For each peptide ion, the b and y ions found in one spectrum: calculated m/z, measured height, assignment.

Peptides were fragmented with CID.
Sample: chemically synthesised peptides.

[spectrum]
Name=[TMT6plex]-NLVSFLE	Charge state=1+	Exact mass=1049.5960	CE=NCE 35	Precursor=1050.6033
m/z,Relative intensity,Ion
903.5501,0.38,b6
790.4661,0.51,b5
707.3974,0.07,y6
643.3976,0.58,b4
594.3134,0.03,y5
556.3656,1.00,b3
457.2972,0.78,b2
408.2129,0.03,y3
344.2131,0.32,b1

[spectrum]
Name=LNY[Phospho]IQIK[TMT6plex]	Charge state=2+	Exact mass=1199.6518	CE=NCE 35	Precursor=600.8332
m/z,Relative intensity,Ion
973.5321,0.14,y5
825.3906,0.33,b6
730.5024,0.25,y4
712.3066,0.28,b5
617.4184,0.55,y3
584.2480,0.41,b4
544.2911,0.08,y6^2
489.3598,0.51,y2
487.2697,0.04,y5^2
471.1639,0.39,b3
376.2757,1.00,y1
228.1343,0.05,b2

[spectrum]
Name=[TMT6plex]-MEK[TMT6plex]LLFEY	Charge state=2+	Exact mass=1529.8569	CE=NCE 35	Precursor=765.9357
m/z,Relative intensity,Ion
1220.7477,0.02,b6
1170.6608,0.04,y7
1073.6793,0.06,b5
1041.6182,0.06,y6
960.5953,0.04,b4
847.5112,0.02,b3
684.3603,0.11,y5
675.3988,1.00,b7^2
610.8775,0.50,b6^2
537.3433,0.34,b5^2
490.2533,0.07,b2
480.8013,0.23,b4^2
361.2107,0.02,b1

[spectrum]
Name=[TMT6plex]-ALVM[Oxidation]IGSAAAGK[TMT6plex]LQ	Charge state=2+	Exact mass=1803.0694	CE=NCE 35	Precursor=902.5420
m/z,Relative intensity,Ion
1390.7926,0.12,y12
1291.7241,0.25,y11
1144.6887,0.38,y10
1130.6440,0.12,b10
1059.6069,0.12,b9
1031.6046,1.00,y9
988.5699,0.12,b8
974.5832,0.25,y8
887.5512,0.25,y7
830.5007,0.50,b6
829.5074,0.62,b13^2
816.5141,0.50,y6
773.4792,0.50,b5
772.9654,0.50,b12^2
745.4769,0.38,y5
674.4398,0.38,y4
660.3952,0.38,b4
513.3598,0.62,b3
414.2914,0.38,b2
301.2073,0.12,b1

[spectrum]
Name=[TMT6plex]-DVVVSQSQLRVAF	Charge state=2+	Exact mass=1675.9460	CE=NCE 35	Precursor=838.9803
m/z,Relative intensity,Ion
1341.7688,0.01,b10
1332.7634,0.33,y12
1233.6949,0.48,y11
1185.6677,0.12,b9
1134.6266,0.71,y10
1072.5836,0.13,b8
1035.5582,0.77,y9
948.5261,0.13,y8
944.5250,0.09,b7
857.4930,0.13,b6
820.4676,0.53,y7
756.4408,1.00,b12^2
733.4355,0.11,y6
729.4344,0.21,b5
720.9222,0.50,b11^2
671.3880,0.79,b10^2
666.8853,0.04,y12^2
642.4024,0.60,b4
617.3511,0.03,y11^2
605.3770,0.08,y5
567.8170,0.02,y10^2
543.3340,0.68,b3
518.2827,0.01,y9^2
492.2929,0.09,y4
444.2656,0.51,b2
345.1971,0.57,b1

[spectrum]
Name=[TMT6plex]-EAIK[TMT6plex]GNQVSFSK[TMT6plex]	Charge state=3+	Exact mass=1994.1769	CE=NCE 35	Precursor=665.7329
m/z,Relative intensity,Ion
1298.7832,0.03,b8
1199.7148,0.02,b7
1095.5996,0.13,y8
1071.6562,0.03,b6
1038.5781,0.03,y7
957.6133,0.02,b5
924.5352,0.10,y6
900.5919,0.03,b4
818.9930,0.35,y11^2
810.4615,0.22,b11^2
796.4766,0.33,y5
783.4744,0.19,y10^2
766.9455,0.10,b10^2
726.9324,0.33,y9^2
697.4082,0.94,y4
693.4113,0.32,b9^2
649.8953,0.67,b8^2
610.3762,0.29,y3
600.3611,1.00,b7^2
543.3340,0.16,b3
536.3318,0.52,b6^2
479.3103,0.08,b5^2
463.3078,0.29,y2
450.7996,0.22,b4^2
430.2499,0.14,b2
376.2757,0.13,y1
359.2128,0.17,b1